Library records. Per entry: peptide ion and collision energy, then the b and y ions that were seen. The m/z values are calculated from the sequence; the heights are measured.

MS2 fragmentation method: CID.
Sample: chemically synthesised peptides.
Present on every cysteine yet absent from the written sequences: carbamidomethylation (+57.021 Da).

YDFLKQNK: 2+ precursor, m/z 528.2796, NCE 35
261.156=0.09 [y2] 279.098=0.28 [b2] 315.700=0.05 [y5^2+] 389.214=1.00 [y3] 398.205=0.02 [b6^2+] 426.166=0.34 [b3]
446.748=0.34 [y7^2+] 455.227=0.05 [b7^2+] 517.309=0.38 [y4] 539.250=0.05 [b4] 630.393=0.30 [y5] 667.345=0.02 [b5]
777.462=0.41 [y6] 795.404=0.05 [b6] 892.489=0.09 [y7] 909.446=0.07 [b7]

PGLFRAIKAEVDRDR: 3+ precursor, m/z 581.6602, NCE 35
175.119=0.07 [y1] 223.627=0.11 [y3^2+] 290.146=0.02 [y2] 321.690=0.04 [b6^2+] 330.675=0.09 [y5^2+] 415.234=0.02 [b4]
430.715=0.02 [y7^2+] 442.279=0.03 [b8^2+] 446.247=0.01 [y3] 477.798=0.04 [b9^2+] 494.762=0.02 [y8^2+] 542.319=0.03 [b10^2+]
551.304=0.03 [y9^2+] 561.274=0.03 [y4] 571.335=0.02 [b5] 642.372=0.02 [b6] 649.367=0.03 [b12^2+] 660.342=0.01 [y5]
664.873=0.04 [y11^2+] 727.417=0.07 [b13^2+] 738.408=0.02 [y12^2+] 755.456=0.06 [b7] 784.931=1.00 [b14^2+] 789.385=0.02 [y6]
794.950=0.02 [y13^2+] 883.551=0.03 [b8] 988.517=0.01 [y8] 1083.631=0.04 [b10] 1297.726=0.06 [b12]

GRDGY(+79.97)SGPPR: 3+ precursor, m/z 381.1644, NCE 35
175.119=0.04 [y1] 185.116=0.31 [y3^2+] 214.130=0.13 [b2] 257.143=0.36 [y5^2+] 272.172=0.14 [y2] 315.108=0.27 [b5^2+]
358.624=0.50 [b6^2+] 369.224=1.00 [y3] 378.657=0.04 [y6^2+] 386.178=0.04 [b4] 387.134=0.04 [b7^2+] 426.246=0.19 [y4]
435.661=0.04 [b8^2+] 484.187=0.06 [b9^2+] 513.278=0.15 [y5] 629.208=0.16 [b5] 716.240=0.09 [b6] 756.308=0.03 [y6]
773.261=0.06 [b7]

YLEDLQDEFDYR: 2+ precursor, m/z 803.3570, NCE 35
277.155=0.18 [b2] 338.182=0.53 [y2] 406.197=0.11 [b3] 453.209=0.22 [y3] 486.707=0.04 [y7^2+] 521.224=0.20 [b4]
543.249=0.02 [y8^2+] 600.278=0.39 [y4] 634.308=0.29 [b5] 665.283=0.18 [y10^2+] 721.825=0.09 [y11^2+] 729.320=0.35 [y5]
762.367=0.28 [b6] 844.347=0.97 [y6] 877.394=0.17 [b7] 972.406=1.00 [y7] 1006.436=0.14 [b8] 1085.490=0.35 [y8]
1153.505=0.11 [b9] 1200.517=0.63 [y9] 1268.532=0.39 [b10] 1329.559=0.60 [y10] 1431.595=0.06 [b11] 1442.643=0.02 [y11]

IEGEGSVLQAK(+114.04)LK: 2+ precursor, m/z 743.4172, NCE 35
243.134=0.12 [b2] 260.197=0.07 [y2] 300.155=0.06 [b3] 407.761=0.01 [y6^2+] 429.198=0.12 [b4] 486.219=0.02 [b5]
500.811=0.01 [y8^2+] 502.335=0.29 [y3] 529.322=0.08 [y9^2+] 573.251=0.59 [b6] 593.843=0.08 [y10^2+] 613.822=0.18 [b11^2+]
622.354=0.96 [y11^2+] 670.364=0.03 [b12^2+] 672.320=0.13 [b7] 686.875=0.49 [y12^2+] 701.430=0.61 [y5] 785.404=0.08 [b8]
814.515=1.00 [y6] 913.463=0.46 [b9] 984.500=0.11 [b10] 1000.615=0.21 [y8] 1057.636=0.54 [y9] 1186.679=0.05 [y10]
1226.638=0.19 [b11] 1243.700=0.22 [y11] 1339.722=0.16 [b12]

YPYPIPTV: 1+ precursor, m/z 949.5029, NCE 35
316.187=0.40 [y3] 424.187=0.11 [b3] 429.271=0.02 [y4] 521.239=0.08 [b4] 526.324=0.39 [y5] 634.324=1.00 [b5]
689.387=0.24 [y6] 731.376=0.02 [b6] 786.440=0.07 [y7] 832.424=0.08 [b7]

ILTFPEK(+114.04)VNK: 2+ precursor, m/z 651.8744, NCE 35
227.175=0.09 [b2] 261.156=0.03 [y2] 328.223=0.11 [b3] 360.224=0.02 [y3] 414.732=0.31 [y6^2+] 475.292=0.04 [b4]
488.267=0.10 [y7^2+] 521.800=0.03 [b8^2+] 538.790=0.37 [y8^2+] 572.344=0.01 [b5] 595.332=0.15 [y9^2+] 602.362=0.06 [y4]
701.387=0.01 [b6] 731.405=0.04 [y5] 828.457=1.00 [y6] 943.525=0.02 [b7] 975.526=0.23 [y7] 1042.593=0.04 [b8]
1076.573=0.31 [y8] 1156.636=0.04 [b9]

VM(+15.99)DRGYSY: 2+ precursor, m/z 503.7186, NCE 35
182.081=0.48 [y1] 247.111=0.08 [b2] 269.113=0.64 [y2] 362.138=0.04 [b3] 369.666=0.05 [b6^2+] 413.182=0.53 [b7^2+]
432.177=0.02 [y3] 454.184=0.07 [y7^2+] 489.198=0.03 [y4] 518.239=0.05 [b4] 575.261=0.05 [b5] 645.299=0.07 [y5]
738.324=1.00 [b6] 760.326=0.39 [y6] 825.356=0.75 [b7] 907.361=0.10 [y7]

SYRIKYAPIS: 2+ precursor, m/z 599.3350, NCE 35
316.187=0.19 [y3] 387.224=0.04 [y4] 407.204=0.07 [b3] 441.745=0.04 [b7^2+] 490.272=0.12 [b8^2+] 520.288=0.05 [b4]
546.814=1.00 [b9^2+] 550.287=0.04 [y5] 555.819=0.07 [y9^2+] 648.383=0.18 [b5] 678.382=0.02 [y6] 791.466=0.02 [y7]
811.446=0.15 [b6] 882.483=0.68 [b7]

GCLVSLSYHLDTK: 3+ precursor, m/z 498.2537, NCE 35
218.059=0.11 [b2] 248.160=0.06 [y2] 331.143=0.09 [b3] 430.212=0.04 [b4] 432.217=0.02 [y7^2+] 488.759=0.02 [y8^2+]
532.275=0.22 [y9^2+] 581.809=0.60 [y10^2+] 623.300=0.05 [b11^2+] 638.351=1.00 [y11^2+]